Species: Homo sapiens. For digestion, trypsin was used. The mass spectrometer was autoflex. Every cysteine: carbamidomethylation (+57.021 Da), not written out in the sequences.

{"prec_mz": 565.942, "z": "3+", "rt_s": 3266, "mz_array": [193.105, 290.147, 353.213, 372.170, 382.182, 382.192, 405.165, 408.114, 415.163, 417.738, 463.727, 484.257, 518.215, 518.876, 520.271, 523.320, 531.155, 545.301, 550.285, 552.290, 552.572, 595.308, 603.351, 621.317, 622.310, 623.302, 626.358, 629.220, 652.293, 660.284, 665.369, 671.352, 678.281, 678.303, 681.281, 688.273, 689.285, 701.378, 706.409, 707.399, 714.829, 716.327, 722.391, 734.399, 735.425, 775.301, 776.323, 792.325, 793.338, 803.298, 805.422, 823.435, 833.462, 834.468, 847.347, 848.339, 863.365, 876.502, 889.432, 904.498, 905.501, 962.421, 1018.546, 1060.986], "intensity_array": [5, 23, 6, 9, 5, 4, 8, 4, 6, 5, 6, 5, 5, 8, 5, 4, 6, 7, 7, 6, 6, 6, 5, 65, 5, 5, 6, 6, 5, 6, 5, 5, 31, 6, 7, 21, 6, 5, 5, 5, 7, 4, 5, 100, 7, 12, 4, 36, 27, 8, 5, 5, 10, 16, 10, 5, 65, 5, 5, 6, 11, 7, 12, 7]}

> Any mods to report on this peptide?
Modifications to report: none.

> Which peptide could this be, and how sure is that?
1. IHMPAALVANLCDDR (confident, 99%)

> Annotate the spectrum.
- 290.147: y(2)
- 382.192: b(3)
- 405.165: y(3)
- 523.320: internal PAALVA
- 550.285: b(5)
- 621.317: b(6)
- 660.284: y(5)-H2O
- 678.281: y(5)
- 714.829: y(13)-NH3^2
- 734.399: b(7)
- 775.301: y(6)-NH3
- 792.325: y(6)
- 833.462: b(8)
- 863.365: y(7)
- 876.502: a(9)
- 904.498: b(9)
- 962.421: y(8)
- 1018.546: b(10)

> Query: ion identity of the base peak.
m/z 734.399: b(7), the first 7 residues (IHMPAAL), charge 1+.

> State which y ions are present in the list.
y2, y3, y5, y6, y7 and y8.

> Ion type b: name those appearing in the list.
b3, b5, b6, b7, b8, b9 and b10.

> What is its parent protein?
Choline dehydrogenase, mitochondrial (CHDH, Q8NE62), residues 88 to 102.